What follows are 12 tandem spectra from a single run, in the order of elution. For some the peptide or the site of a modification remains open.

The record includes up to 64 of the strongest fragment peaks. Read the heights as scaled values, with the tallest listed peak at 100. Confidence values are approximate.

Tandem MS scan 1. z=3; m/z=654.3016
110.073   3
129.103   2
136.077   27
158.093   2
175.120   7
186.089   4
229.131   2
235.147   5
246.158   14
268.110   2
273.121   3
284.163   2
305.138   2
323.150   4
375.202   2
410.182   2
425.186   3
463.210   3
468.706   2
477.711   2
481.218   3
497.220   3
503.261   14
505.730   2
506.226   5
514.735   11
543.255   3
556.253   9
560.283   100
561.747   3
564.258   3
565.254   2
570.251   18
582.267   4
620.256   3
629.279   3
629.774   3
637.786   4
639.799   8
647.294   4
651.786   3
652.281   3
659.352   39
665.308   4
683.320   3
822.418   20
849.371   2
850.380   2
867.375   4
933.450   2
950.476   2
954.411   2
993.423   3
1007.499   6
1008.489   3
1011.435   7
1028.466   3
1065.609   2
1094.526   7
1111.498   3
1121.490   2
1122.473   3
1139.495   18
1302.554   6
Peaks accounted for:
175.12,y1
1011.44,y9
506.23,y9++
1139.50,y10
570.25,y10++
1302.55,y11
651.79,y11++
659.35,b6
822.42,b7
950.48,b8
158.09,y1-NH3
993.42,y9-H2O
497.22,y9-H2O++
1121.49,y10-H2O
1122.47,y10-NH3
561.75,y10-NH3++
933.45,b8-NH3
136.08,immonium Y
652.28,y11++ 13C
Best match: RLSQSSYQDSESLSPPR plus an aluminium ion in place of three protons (+23.958 Da), site not determined
Confidence: 40%
Not ruled out: something else - 60%

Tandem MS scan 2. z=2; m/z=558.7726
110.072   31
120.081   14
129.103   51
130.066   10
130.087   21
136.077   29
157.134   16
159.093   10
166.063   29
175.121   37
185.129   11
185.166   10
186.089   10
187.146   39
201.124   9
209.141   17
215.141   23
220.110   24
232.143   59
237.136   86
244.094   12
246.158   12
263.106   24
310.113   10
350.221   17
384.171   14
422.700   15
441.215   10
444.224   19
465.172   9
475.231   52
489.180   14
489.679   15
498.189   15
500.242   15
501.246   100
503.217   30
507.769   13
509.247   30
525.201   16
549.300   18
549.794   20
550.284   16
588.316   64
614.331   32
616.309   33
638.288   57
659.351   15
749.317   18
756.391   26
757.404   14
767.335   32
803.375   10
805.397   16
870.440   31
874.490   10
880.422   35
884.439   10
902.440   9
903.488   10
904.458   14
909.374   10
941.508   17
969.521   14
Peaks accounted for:
175.12,y1
232.14,y2
444.22,y4
501.25,y5
614.33,y6
767.34,y7
384.17,y7++
880.42,y8
509.25,y9++
237.14,b2
350.22,b3
616.31,b5
749.32,y7-H2O
500.24,y9-H2O++
209.14,a2
588.32,a5
110.07,immonium H
Best match: VHIEIGPDGR, carrying an aluminium ion in place of three protons (+23.958 Da) at an undetermined site
Confidence: 90%
Not ruled out: none in contention

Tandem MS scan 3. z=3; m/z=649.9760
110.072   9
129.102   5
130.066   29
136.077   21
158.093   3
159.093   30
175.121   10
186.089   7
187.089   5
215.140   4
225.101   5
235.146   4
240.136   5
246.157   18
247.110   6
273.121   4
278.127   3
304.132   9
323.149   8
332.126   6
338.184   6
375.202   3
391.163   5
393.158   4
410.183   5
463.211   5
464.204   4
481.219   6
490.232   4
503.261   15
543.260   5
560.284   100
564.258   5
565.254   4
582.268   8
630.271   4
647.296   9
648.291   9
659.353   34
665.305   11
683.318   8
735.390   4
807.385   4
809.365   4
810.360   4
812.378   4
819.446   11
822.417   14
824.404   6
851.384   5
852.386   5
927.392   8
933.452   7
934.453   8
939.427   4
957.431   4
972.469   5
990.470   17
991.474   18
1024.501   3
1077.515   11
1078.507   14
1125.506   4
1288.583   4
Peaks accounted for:
481.22,y9++
648.29,b12++
851.38,b16++
812.38,b8-H2O
110.07,immonium H
Best match: RMGTEGTPRGDHFTSALN as its M+1 isotope
Confidence: 15%
Not ruled out: QAN[+0.9840]VSEVMGPVEAAPEYR - 10%; Q[+0.9840]ANVSEVMGPVEAAPEYR - 5%; something else - 70%

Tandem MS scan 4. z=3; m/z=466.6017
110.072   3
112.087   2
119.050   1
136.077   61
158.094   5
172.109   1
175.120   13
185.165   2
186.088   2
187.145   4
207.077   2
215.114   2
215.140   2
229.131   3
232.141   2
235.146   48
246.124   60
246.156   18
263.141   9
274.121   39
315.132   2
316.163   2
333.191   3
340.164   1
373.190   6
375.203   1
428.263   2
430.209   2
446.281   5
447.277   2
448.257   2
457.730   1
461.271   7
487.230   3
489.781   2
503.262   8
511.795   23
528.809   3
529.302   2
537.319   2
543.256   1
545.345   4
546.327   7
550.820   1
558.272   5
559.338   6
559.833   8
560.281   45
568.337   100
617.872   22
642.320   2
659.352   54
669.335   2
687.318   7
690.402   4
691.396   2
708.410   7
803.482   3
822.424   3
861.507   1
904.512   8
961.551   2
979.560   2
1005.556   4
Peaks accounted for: no assignments
Best match: not identified

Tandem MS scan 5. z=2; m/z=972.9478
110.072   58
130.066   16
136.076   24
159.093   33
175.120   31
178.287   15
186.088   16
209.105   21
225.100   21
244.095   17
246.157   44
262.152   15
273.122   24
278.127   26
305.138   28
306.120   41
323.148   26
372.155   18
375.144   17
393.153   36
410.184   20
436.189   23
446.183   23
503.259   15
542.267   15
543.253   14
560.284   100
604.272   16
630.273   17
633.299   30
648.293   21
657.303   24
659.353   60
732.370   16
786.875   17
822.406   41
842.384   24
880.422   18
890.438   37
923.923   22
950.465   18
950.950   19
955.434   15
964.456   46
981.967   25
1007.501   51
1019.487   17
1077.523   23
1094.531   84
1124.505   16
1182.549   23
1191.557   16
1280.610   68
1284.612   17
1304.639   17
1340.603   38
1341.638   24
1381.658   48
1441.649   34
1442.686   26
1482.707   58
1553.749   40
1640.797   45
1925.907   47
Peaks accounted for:
175.12,y1
246.16,y2
503.26,y5
560.28,y6
659.35,y7
822.41,y8
950.47,y9
1007.50,y10
1094.53,y11
1280.61,y12
1381.66,y13
1482.71,y14
1553.75,y15
880.42,y17++
186.09,b2
323.15,b3
542.27,y6-H2O
543.25,y6-NH3
305.14,b3-H2O
306.12,b3-NH3
375.14,b4-NH3
446.18,b5-NH3
964.46,precursor-NH3++
209.11,int. AH
273.12,int. SGQ
278.13,int. AHS[-18.0106]
436.19,int. SGQY
110.07,immonium H
136.08,immonium Y
159.09,immonium W
Best match: NAHS[-18.0106]ATTWSGQYVGGAEAR
Confidence: 85%
Not ruled out: something else - 15%
Monoisotopic mass: 1943.8874 Da
Explained intensity: 59%

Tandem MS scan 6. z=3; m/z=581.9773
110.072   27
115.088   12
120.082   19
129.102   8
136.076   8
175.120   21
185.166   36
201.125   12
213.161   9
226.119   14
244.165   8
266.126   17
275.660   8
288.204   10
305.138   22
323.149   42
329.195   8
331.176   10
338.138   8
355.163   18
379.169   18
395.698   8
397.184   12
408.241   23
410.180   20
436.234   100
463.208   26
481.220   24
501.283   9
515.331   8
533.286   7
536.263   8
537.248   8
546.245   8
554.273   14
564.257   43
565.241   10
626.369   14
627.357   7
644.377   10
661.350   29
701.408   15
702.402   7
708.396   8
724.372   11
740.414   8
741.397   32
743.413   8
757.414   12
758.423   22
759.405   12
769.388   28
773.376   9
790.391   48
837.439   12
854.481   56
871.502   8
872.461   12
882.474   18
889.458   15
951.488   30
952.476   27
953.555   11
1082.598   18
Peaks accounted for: no assignments
Best match: unknown

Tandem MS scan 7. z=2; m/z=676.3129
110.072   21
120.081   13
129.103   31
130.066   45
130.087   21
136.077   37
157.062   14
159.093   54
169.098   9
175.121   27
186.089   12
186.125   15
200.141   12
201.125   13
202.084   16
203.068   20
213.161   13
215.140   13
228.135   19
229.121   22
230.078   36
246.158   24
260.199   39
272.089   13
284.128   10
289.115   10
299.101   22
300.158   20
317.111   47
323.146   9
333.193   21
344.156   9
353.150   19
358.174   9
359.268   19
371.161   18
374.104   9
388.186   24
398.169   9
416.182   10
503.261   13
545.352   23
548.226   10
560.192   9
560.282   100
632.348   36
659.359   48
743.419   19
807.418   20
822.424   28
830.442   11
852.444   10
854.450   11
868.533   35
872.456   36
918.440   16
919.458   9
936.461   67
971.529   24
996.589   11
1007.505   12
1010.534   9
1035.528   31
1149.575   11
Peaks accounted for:
260.20,y2
359.27,y3
545.35,y4
807.42,y6
936.46,y7
1035.53,y8
1149.58,y9
203.07,b2
317.11,b3
416.18,b4
129.10,y1-H2O
130.09,y1-NH3
743.42,y6-CH4SO
872.46,y7-CH4SO
918.44,y7-H2O
971.53,y8-CH4SO
299.10,b3-H2O
398.17,b4-H2O
289.12,a3
388.19,a4
548.23,int. M[+15.9949]DWV
159.09,immonium W
Best match: SN[+0.9840]NVEM[+15.9949]DWVLK
Confidence: 95%
Not ruled out: none in contention
Monoisotopic mass: 1350.6126 Da
Explained intensity: 40%

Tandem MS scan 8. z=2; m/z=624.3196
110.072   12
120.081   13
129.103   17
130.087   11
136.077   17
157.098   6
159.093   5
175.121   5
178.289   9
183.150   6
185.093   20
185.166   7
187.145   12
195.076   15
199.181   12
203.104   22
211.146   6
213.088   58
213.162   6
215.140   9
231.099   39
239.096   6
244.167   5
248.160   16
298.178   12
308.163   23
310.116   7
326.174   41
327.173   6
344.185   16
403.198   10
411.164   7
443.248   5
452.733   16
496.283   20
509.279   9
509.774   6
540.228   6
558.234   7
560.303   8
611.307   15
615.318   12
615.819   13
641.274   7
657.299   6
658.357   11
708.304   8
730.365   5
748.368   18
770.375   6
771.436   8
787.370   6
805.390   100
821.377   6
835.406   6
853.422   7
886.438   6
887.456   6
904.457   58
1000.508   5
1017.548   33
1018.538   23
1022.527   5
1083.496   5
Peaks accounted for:
248.16,y2
496.28,y4
611.31,y5
748.37,y6
805.39,y7
403.20,y7++
904.46,y8
452.73,y8++
1017.55,y9
509.28,y9++
231.10,b2
344.19,b3
443.25,b4
853.42,b8
129.10,y1-H2O
130.09,y1-NH3
730.37,y6-H2O
787.37,y7-H2O
886.44,y8-H2O
1000.51,y9-NH3
213.09,b2-H2O
326.17,b3-H2O
835.41,b8-H2O
203.10,a2
615.32,precursor-H2O++
615.82,precursor-NH3++
157.10,int. VG
185.17,int. LV-CO
187.15,int. TL-CO
213.16,int. LV
215.14,int. TL
310.12,int. GHD
411.16,int. GHDT
110.07,immonium H
120.08,immonium F
Best match: [+42.0106]-STLVGHDTFTK
Confidence: 85%
Not ruled out: something else - 15%
Monoisotopic mass: 1246.6194 Da
Explained intensity: 71%

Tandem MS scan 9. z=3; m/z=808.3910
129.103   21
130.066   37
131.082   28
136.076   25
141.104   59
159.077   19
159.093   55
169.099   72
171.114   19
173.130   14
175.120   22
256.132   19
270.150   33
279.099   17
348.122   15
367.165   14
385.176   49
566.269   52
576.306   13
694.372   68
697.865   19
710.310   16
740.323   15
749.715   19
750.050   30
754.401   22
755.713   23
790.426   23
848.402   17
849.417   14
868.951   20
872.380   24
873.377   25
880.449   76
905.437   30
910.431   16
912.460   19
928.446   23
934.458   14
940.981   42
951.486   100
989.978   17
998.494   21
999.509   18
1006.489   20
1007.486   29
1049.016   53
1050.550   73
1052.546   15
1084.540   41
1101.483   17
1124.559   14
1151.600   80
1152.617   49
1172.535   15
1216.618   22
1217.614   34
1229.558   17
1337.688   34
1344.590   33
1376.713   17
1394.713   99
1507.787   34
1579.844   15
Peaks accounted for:
175.12,y1
566.27,y4
694.37,y5
880.45,y6
951.49,y7
1050.55,y8
1151.60,y9
576.31,y9++
1337.69,y10
1394.71,y11
697.87,y11++
1507.79,y12
754.40,y12++
868.95,y15++
912.46,y16++
940.98,y17++
998.49,y18++
1049.02,y19++
1084.54,y20++
755.71,y21+++
159.08,b2
256.13,b3
934.46,y7-NH3
1376.71,y11-H2O
989.98,y18-NH3++
1124.56,y21-NH3++
131.08,a2
141.10,int. AP-CO
169.10,int. AP
171.11,int. LG
385.18,int. PATD
136.08,immonium Y
159.09,immonium W
Best match: SAPATDGSGTALGWTVAWKNNYR
Confidence: 90%
Not ruled out: none in contention
Monoisotopic mass: 2422.1666 Da
Explained intensity: 66%
Specificity: one end was not made by the enzyme

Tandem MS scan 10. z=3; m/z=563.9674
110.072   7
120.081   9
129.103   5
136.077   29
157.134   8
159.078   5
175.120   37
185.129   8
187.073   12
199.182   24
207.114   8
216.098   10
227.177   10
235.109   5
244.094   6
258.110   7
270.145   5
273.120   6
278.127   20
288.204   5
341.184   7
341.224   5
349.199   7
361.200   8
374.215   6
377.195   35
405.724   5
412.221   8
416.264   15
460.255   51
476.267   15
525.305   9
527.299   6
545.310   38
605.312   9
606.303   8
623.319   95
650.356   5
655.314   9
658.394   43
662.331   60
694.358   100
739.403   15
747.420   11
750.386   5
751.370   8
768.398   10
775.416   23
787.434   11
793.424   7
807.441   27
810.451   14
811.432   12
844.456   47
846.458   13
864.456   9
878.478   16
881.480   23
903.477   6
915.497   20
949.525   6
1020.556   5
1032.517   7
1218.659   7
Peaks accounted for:
175.12,y1
545.31,y4
658.39,y5
787.43,y6
844.46,y7
915.50,y8
775.42,b7
846.46,b8
903.48,b9
1032.52,b10
527.30,y4-H2O
793.42,y14-NH3++
747.42,a7
244.09,int. DAG
258.11,int. AGE
120.08,immonium F
Best match: SVVARFDAGELIT[+27.9949]QR
Confidence: 85%
Not ruled out: something else - 15%
Monoisotopic mass: 1688.8846 Da
Explained intensity: 27%

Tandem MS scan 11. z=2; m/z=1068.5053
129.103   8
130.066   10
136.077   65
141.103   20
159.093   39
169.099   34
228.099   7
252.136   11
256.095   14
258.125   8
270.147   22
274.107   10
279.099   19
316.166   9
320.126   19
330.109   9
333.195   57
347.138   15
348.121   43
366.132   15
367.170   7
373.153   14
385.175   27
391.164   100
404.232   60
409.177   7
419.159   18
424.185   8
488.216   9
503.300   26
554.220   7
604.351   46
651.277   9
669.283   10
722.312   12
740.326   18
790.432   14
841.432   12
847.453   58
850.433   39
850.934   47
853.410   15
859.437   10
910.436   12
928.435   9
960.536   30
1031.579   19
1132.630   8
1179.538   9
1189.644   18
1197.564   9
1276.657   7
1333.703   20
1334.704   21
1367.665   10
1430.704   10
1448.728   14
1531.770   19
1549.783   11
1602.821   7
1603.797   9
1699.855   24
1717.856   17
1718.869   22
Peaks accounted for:
333.20,y2
404.23,y3
503.30,y4
604.35,y5
790.43,y6
847.45,y7
960.54,y8
1031.58,y9
1132.63,y10
1189.64,y11
1333.70,y13
1448.73,y14
1531.77,y15
1699.86,y17
850.43,y17++
279.10,b2
366.13,b3
129.10,y1-H2O
316.17,y2-NH3
1430.70,y14-H2O
841.43,y17-H2O++
348.12,b3-H2O
419.16,b4-H2O
141.10,int. AP-CO
169.10,int. AP
252.14,int. PAT[-18.0106]
256.10,int. T[-18.0106]DG
258.13,int. AW
274.11,int. DSA
424.19,int. PAT[-18.0106]DG
136.08,immonium Y
159.09,immonium W
850.93,y17++ 13C
1334.70,y13 13C
Best match: YDSAPAT[-18.0106]DGSGTALGWTVAWK
Confidence: 75%
Not ruled out: YDSAPATD[-18.0106]GSGTALGWTVAWK - 5%; something else - 20%
Same sequence; the site is what is uncertain.

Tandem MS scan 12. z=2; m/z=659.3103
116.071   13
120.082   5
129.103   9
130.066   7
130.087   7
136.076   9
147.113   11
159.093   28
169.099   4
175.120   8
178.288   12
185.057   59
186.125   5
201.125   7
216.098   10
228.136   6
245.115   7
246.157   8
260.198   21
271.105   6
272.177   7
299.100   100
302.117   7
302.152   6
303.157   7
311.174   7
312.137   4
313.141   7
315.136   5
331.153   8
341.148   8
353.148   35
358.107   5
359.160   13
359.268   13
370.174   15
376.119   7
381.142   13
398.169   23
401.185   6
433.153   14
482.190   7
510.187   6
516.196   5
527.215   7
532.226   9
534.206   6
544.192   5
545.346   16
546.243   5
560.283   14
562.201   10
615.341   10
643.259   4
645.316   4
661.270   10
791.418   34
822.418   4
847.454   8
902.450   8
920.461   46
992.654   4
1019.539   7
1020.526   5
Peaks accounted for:
147.11,y1
260.20,y2
359.27,y3
545.35,y4
791.42,y6
920.46,y7
1019.54,y8
185.06,b2
299.10,b3
398.17,b4
527.22,b5
129.10,y1-H2O
130.09,y1-NH3
902.45,y7-H2O
381.14,b4-NH3
510.19,b5-NH3
271.11,a3
370.17,a4
302.12,int. DW
358.11,int. EMD-H2O
376.12,int. EMD
401.19,int. DWV
433.15,int. MDW
532.23,int. MDWV
562.20,int. EMDW
159.09,immonium W
Best match: SN[-17.0265]NVEMDWVLK
Confidence: 70%
Not ruled out: something else - 30%

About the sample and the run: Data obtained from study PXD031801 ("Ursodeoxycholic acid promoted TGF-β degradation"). Species of origin: Mus musculus. The sample: strain: HEK293T; material: immunoprecipitate from cells. Proteolytic enzyme: trypsin. Data were collected with HCD fragmentation on Orbitrap Fusion Lumos.